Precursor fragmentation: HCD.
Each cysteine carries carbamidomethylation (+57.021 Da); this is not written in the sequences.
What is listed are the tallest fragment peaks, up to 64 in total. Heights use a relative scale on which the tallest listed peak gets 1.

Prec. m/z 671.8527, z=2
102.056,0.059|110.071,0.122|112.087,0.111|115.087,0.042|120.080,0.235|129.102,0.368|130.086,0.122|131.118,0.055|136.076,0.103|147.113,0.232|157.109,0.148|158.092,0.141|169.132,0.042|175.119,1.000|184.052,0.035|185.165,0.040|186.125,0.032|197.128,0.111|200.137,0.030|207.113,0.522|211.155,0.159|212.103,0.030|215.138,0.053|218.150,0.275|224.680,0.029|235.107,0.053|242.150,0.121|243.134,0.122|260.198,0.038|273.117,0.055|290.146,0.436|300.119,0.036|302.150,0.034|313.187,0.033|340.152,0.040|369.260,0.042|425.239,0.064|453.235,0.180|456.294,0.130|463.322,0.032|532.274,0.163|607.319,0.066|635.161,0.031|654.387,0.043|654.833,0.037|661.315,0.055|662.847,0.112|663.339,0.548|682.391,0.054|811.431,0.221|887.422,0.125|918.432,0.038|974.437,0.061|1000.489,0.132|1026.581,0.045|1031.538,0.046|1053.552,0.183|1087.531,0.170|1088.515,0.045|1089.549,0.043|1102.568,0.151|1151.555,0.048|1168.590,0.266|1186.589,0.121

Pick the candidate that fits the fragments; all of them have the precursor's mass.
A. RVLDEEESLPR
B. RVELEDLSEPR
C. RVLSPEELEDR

C, namely RVLSPEELEDR. A count of matched b and y ions gives 6 for A, 4 for B and 14 for C.

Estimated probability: 99%
Explained peaks: 175.12 = y1; 290.15 = y2; 532.27 = y4; 661.32 = y5; 887.42 = y7; 974.44 = y8; 1087.53 = y9; 1186.59 = y10; 369.26 = b3; 456.29 = b4; 682.39 = b6; 811.43 = b7; 1053.55 = b9; 1168.59 = b10; 157.11 = y1-H2O; 158.09 = y1-NH3; 273.12 = y2-NH3; 1151.56 = b10-NH3; 662.85 = p-H2O++; 663.34 = p-NH3++; 215.14 = int. EL-CO; 243.13 = int. EL; 102.06 = Imm-E; 112.09 = Imm-R-NH3